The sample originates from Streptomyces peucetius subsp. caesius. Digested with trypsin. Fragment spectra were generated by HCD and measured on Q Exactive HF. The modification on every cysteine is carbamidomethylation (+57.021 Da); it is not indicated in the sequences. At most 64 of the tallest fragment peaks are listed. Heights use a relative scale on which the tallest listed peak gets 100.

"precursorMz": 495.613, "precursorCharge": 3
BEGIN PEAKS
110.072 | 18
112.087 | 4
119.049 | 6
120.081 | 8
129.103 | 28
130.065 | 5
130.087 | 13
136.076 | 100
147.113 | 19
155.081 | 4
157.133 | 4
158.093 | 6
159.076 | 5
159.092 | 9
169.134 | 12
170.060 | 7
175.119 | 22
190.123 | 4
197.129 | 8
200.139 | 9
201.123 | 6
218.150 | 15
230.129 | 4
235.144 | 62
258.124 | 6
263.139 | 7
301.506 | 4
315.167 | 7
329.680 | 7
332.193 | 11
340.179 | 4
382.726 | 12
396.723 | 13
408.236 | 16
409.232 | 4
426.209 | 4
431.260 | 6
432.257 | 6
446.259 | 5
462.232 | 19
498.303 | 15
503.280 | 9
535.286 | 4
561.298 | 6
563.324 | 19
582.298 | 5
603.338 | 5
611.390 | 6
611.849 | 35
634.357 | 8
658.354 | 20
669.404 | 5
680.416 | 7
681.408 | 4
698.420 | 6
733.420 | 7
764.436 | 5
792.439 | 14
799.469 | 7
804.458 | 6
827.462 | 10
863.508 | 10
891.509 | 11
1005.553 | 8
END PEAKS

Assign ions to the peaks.
147.11,y1 +K
218.15,y2 +A
332.19,y3 +N
431.26,y4 +V
698.42,y7 +GPL
563.32,y11^2
611.85,y12^2 +P
408.24,y12^3
263.14,b2 +YV
129.10,y1-18
130.09,y1-17
200.14,y2-18
201.12,y2-17
315.17,y3-17
603.34,y12-17^2
235.14,a2
155.08,internal-PG
169.13,internal-VP-28
197.13,internal-VP
426.21,internal-PGDR
582.30,internal-PGDRVG
112.09,imm. R-17
136.08,imm. Y

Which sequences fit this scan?
* YVPGDRVGPLVNAK (confidence 99%)